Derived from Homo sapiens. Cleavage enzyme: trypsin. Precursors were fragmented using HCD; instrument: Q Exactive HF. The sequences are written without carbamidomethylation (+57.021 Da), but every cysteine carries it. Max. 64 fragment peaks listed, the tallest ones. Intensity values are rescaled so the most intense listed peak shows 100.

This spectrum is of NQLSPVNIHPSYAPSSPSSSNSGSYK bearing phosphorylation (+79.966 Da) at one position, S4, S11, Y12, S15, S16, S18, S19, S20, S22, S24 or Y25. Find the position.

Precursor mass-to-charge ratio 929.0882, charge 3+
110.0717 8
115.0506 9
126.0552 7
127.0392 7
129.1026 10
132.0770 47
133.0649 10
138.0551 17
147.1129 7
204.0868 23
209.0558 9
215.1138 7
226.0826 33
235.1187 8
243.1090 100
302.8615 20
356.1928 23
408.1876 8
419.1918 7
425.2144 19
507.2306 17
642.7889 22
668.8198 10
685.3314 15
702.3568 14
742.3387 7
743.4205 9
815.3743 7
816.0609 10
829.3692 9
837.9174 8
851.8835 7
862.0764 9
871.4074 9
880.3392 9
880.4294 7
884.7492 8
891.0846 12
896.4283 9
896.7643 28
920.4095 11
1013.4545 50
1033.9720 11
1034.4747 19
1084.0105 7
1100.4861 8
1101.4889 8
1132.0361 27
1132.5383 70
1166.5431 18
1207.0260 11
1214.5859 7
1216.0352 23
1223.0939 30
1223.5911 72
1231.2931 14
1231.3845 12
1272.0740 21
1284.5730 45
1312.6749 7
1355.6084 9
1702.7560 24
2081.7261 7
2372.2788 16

ion(s): y18++ at 920.4095, y22++ at 1132.0361 and y17 at 1702.7560 | fits: S4 | does not fit: S11. A modification at S4 accounts for y18++ at 920.4095, y22++ at 1132.0361 and y17 at 1702.7560, whereas one at Y12 does not. For y22++ at 1132.0361, y13 at 1284.5730 and y17 at 1702.7560, S4 gives a match and placement on S15 gives none. The position is S4, as in NQLS[Phospho]PVNIHPSYAPSSPSSSNSGSYK.

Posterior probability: 0.99
Explained peaks: 243.1090: b2; 1223.5911: y24-H3PO4++ iso1; 1132.5383: y22++ iso1; 1013.4545: y10; 1284.5730: y13; 226.0826: b2-NH3; 1223.0939: y24-H3PO4++; 896.7643: prec-H3PO4+++ iso1; 1132.0361: y22++; 1702.7560: y17; 356.1928: b3; 642.7889: y13++; 1272.0740: y24++; 425.2144: b4-H3PO4; 1034.4747: y20++ iso1; 1166.5431: y23-H3PO4++; 507.2306: y10++; 702.3568: b13-H3PO4++; 920.4095: y18++; 1033.9720: y20++; 1207.0260: y23-NH3++; 129.1026: y1-H2O; 896.4283: prec-H3PO4+++; 1355.6084: y14; 829.3692: y8; 1101.4889: y11 iso1; 1100.4861: y11; 110.0717: imm(H); 837.9174: b16-H3PO4++; 235.1187: int. HP; 742.3387: y7; 419.1918: int. PSYA; 851.8835: y17++; 215.1138: a2; 147.1129: y1